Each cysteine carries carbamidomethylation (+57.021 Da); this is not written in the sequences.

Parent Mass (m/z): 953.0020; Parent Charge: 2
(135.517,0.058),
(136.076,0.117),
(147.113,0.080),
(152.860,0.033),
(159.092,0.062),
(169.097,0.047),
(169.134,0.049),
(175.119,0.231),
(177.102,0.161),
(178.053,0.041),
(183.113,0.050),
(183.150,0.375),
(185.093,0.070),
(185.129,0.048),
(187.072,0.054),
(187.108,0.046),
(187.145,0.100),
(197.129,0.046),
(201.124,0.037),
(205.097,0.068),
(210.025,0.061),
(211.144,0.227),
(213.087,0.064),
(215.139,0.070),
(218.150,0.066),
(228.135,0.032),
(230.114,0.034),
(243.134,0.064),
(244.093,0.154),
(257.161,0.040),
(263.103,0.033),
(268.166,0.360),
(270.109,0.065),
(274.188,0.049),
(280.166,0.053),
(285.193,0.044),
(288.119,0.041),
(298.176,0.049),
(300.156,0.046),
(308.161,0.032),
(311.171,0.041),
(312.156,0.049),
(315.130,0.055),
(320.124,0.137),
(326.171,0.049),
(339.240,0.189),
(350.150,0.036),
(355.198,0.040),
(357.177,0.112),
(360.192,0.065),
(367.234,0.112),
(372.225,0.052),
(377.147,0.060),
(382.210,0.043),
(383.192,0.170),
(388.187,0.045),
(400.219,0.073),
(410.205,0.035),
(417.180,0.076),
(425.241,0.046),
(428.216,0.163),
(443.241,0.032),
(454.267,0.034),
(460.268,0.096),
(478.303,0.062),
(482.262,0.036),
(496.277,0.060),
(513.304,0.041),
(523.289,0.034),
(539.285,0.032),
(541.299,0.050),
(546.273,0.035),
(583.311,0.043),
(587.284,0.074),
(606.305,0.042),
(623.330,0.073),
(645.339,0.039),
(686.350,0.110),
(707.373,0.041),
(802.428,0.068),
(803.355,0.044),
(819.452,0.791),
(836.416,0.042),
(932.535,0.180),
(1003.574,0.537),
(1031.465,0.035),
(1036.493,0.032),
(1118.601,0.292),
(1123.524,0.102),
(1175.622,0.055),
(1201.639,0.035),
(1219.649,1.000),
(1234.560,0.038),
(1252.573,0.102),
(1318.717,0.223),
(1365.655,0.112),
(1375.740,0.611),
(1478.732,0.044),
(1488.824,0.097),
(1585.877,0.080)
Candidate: GFDPLGVTDALPVYWVR
Probability: 99%
Modified residues: none; Elemental formula: C91H133N21O24; Calculated mass: 1903.9832 Da; Error: +3.3 ppm; Share of listed intensity explained: 71%; Observed mass: 1903.989 Da; Residues the ladder does not order: G1-F2, P12-V13
Peak labels:
136.076 → imm(Y)
159.092 → imm(W)
169.134 → internal-PV-CO
175.119 → y1
177.102 → a2
183.113 → internal-VT-H2O
183.150 → internal-PL-CO
185.093 → internal-DP-CO
185.129 → internal-AL
187.072 → internal-DA
197.129 → internal-PV
201.124 → internal-VT
205.097 → b2
211.144 → internal-PL
213.087 → internal-DP
257.161 → y2-NH3
263.103 → internal-FD
268.166 → internal-PLG
270.109 → internal-TDA-H2O
274.188 → y2
288.119 → internal-TDA
300.156 → internal-DAL
320.124 → b3
326.171 → internal-DPL
350.150 → internal-YW
360.192 → internal-PVY
367.234 → internal-PLGV
383.192 → internal-DPLG
417.180 → b4
443.241 → y3-NH3
460.268 → y3
546.273 → internal-PVYW
583.311 → internal-PLGVTD
587.284 → b6
606.305 → y4-NH3
623.330 → y4
645.339 → internal-PVYWV
686.350 → b7
802.428 → y6-NH3
819.452 → y6
932.535 → y7
1003.574 → y8
1118.601 → y9
1201.639 → y10-H2O
1219.649 → y10
1318.717 → y11
1375.740 → y12
1488.824 → y13
1585.877 → y14

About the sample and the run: Sample conditions: organism: Montipora capitata; material: coral tissue and skeletal matrix. The protease here was trypsin. The spectra come from Q Exactive, and fragmentation was by HCD.